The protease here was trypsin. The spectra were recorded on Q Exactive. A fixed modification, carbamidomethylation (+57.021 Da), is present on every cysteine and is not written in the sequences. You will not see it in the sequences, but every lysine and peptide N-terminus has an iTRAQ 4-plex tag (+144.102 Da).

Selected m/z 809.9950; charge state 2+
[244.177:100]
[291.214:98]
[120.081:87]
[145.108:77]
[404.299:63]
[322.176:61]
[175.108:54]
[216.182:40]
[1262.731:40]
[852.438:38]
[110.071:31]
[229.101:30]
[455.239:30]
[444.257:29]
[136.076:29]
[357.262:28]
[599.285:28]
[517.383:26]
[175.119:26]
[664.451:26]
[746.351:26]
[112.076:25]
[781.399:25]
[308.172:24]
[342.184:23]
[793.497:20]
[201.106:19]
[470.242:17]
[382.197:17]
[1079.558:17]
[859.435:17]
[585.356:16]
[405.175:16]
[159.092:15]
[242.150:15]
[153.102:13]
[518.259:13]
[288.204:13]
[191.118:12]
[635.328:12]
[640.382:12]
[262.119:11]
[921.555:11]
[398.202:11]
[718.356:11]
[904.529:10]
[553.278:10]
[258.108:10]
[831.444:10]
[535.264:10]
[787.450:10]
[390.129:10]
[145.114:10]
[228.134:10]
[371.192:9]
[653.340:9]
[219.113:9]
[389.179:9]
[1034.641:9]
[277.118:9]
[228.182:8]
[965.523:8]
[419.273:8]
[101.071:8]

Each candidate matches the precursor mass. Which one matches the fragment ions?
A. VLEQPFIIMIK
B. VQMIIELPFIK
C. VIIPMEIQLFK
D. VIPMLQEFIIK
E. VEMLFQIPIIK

D, VIPMLQEFIIK. The number of matched b and y ions is 5 for A, 3 for B, 5 for C, 11 for D and 4 for E.

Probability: 99%
Ion assignments:
* 101.07 = imm(Q)
* 120.08 = imm(F)
* 145.11 = intact tag
* 216.18 = a1
* 244.18 = b1
* 291.21 = y1
* 342.18 = int(IPM)
* 357.26 = b2
* 371.19 = int(LQE)
* 404.30 = y2
* 405.18 = int(QEF)
* 470.24 = int(PMLQ)
* 517.38 = y3
* 518.26 = int(LQEF)
* 585.36 = b4
* 599.29 = int(PMLQE)
* 664.45 = y4
* 746.35 = int(PMLQEF)
* 793.50 = y5
* 904.53 = y6-17
* 921.56 = y6
* 1034.64 = y7
* 1262.73 = y9